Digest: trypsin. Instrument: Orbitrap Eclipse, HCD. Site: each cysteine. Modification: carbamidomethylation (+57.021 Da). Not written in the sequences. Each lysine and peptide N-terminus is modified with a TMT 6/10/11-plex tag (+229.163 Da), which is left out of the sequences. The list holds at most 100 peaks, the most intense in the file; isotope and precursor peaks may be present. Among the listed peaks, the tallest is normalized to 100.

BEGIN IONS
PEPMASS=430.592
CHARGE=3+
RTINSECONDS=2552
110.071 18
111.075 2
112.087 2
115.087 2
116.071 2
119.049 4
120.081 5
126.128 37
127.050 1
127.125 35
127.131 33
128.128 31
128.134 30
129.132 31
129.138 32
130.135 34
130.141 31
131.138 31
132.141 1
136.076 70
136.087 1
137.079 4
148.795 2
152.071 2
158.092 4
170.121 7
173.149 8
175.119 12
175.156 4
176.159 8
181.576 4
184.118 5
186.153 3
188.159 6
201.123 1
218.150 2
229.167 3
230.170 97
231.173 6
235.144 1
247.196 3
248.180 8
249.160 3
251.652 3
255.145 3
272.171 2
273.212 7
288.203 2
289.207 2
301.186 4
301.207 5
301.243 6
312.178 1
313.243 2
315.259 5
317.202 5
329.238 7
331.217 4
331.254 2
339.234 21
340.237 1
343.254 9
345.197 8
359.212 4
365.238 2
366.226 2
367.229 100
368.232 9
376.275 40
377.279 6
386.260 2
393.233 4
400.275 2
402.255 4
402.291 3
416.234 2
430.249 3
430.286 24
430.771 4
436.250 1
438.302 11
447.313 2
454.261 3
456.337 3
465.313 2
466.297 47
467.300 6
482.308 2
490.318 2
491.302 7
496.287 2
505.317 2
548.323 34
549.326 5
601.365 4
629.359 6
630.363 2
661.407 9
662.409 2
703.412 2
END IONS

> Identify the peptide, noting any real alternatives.
  HVYLGDK: 95%

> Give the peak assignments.
immonium H at 110.071, immonium H isotope at 111.075, reporter ion at 126.128, reporter ion at 127.125, reporter ion at 127.131, reporter ion at 128.128, reporter ion at 128.134, reporter ion at 129.132, reporter ion at 129.138, reporter ion at 130.135, reporter ion at 130.141, reporter ion at 131.138, reporter ion isotope at 132.141, immonium Y at 136.076, immonium Y isotope at 137.079, b1^2+ at 184.118, intact tag at 230.170, intact tag isotope at 231.173, a1 at 339.234, a1 isotope at 340.237, b1 at 367.229, b1 isotope at 368.232, y1 at 376.275, y1 isotope at 377.279, a2 at 438.302, b2 at 466.297, b2 isotope at 467.300, y2 at 491.302, y3 at 548.323, y3 isotope at 549.326, a3 at 601.365, b3 at 629.359, b3 isotope at 630.363, y4 at 661.407, y4 isotope at 662.409

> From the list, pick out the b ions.
b1, b2 and b3.

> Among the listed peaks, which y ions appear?
y1, y2, y3 and y4.

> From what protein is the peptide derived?
Integrin alpha-5 (Itga5, P11688), residues 668 to 674.